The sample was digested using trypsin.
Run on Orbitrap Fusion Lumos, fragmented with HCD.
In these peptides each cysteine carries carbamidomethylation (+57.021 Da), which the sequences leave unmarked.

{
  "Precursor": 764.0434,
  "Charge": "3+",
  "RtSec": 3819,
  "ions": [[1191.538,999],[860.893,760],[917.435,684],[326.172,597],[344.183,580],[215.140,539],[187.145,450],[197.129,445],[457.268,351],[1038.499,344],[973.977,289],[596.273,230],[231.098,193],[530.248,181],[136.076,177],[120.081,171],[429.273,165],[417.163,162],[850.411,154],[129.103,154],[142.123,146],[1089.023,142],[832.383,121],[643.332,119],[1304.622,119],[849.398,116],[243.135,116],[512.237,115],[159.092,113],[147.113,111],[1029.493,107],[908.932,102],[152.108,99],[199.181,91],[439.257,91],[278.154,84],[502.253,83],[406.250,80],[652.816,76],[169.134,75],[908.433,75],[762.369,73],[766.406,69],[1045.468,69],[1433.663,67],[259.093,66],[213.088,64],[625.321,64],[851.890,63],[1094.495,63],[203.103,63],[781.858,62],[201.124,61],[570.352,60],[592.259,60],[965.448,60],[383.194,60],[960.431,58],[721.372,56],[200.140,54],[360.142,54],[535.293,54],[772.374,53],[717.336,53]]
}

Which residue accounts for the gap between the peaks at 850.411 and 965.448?
The separation is 115.037, consistent with aspartate (D) at residue mass 115.027.

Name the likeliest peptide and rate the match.
LTEIIGTEELPEDEWEKMK
Confidence in the match: 99%
Alternatives: n/a

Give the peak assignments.
1191.538 y9 | 860.893 y14²⁺ | 917.435 y15²⁺ | 326.172 b3-H2O | 344.183 b3 | 215.140 b2 | 187.145 a2 | 197.129 b2-H2O | 457.268 b4 | 1038.499 y17²⁺ | 973.977 y16²⁺ | 596.273 y9²⁺ | 231.098 internal-TE | 429.273 a4 | 417.163 internal-GTEE | 850.411 y6 | 129.103 y1-H2O | 1089.023 y18²⁺ | 832.383 y13²⁺ | 1304.622 y10 | 243.135 internal-EI | 159.092 imm W | 147.113 y1 | 1029.493 y17-H2O²⁺ | 908.932 y15-H2O²⁺ 13C | 439.257 b4-H2O | 278.154 y2 | 406.250 y3 | 652.816 y10²⁺ | 908.433 y15-H2O²⁺ | 1433.663 y11 | 259.093 internal-EE | 213.088 internal-TE-H2O | 851.890 y14-H2O²⁺ | 1094.495 y8 | 203.103 internal-TE-CO | 781.858 y12²⁺ | 570.352 b5 | 965.448 y7 | 721.372 y5 | 360.142 internal-TEE | 535.293 y4 | 717.336 y11²⁺

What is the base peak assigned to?
m/z 1191.538 = y9; the last 9 residues (PEDEWEKMK), charge 1+.